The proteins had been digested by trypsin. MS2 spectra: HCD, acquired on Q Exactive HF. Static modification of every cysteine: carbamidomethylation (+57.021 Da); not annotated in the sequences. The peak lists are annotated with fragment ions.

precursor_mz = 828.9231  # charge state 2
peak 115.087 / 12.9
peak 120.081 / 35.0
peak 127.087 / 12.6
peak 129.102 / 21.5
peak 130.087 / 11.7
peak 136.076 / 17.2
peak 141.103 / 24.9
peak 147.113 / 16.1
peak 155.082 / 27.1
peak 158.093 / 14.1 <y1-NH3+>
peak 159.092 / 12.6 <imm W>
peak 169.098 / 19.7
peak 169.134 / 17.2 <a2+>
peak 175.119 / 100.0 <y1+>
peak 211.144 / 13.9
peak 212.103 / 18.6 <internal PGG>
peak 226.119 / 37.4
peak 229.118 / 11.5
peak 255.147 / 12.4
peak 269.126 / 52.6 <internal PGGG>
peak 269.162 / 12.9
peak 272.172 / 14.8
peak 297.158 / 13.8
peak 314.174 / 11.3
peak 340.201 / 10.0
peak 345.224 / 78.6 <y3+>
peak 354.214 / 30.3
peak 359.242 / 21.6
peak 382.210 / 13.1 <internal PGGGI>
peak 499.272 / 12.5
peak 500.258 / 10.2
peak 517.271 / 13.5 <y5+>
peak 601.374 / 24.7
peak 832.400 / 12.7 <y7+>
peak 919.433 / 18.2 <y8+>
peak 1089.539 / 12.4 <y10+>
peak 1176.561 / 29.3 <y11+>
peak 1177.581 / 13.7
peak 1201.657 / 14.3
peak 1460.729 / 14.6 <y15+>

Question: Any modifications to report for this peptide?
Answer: Yes, record deamidation on N14.

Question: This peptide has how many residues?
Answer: Length: 17 residues.

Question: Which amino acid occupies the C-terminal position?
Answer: R = arginine.

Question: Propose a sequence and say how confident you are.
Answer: VPGGGISGISWEGN(deam)GLR (prob. 98%)

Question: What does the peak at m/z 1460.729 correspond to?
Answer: That peak, m/z 1460.729, is y15+: the last 15 residues (GGGISGISWEGNGLR), charge 1+.

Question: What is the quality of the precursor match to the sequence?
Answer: m/z calculated: 828.9206. Resulting error: +3.0 ppm.

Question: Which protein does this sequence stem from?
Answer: Intraflagellar transport protein 121 (CHLRE_11g475000v5, A8JFR3), residues 305 to 321.

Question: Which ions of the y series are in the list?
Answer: y1, y3, y5, y7, y8, y10, y11 and y15.